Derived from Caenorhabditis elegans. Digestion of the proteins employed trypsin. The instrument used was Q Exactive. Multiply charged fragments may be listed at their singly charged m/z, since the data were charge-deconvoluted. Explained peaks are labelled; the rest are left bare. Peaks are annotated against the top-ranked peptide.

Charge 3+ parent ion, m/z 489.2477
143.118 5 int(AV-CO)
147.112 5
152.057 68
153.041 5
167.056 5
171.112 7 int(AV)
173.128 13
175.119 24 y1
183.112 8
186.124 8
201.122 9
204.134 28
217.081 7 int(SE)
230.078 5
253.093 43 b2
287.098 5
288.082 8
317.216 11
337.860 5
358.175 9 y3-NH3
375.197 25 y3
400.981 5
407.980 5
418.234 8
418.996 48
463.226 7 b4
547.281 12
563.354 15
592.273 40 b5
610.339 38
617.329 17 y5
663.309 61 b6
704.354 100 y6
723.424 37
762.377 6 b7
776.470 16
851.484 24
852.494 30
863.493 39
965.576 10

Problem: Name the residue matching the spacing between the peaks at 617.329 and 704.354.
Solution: The gap comes to 87.025. The residue that fits is serine (S), residue mass 87.032.

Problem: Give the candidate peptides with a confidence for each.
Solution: HDPIEAVSEIAER
How sure: firm
Alternatives: none

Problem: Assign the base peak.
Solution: The peak at m/z 704.354 comes from y6, that is, the last 6 residues (SEIAER), charge 1+.

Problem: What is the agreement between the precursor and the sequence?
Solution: m/z (calc) = 489.2476; error = +0.3 ppm.

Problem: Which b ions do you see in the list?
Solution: b2, b4, b5, b6 and b7.

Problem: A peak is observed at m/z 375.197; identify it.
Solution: The peak at m/z 375.197 belongs to y3, i.e. the last 3 residues (AER), charge 1+.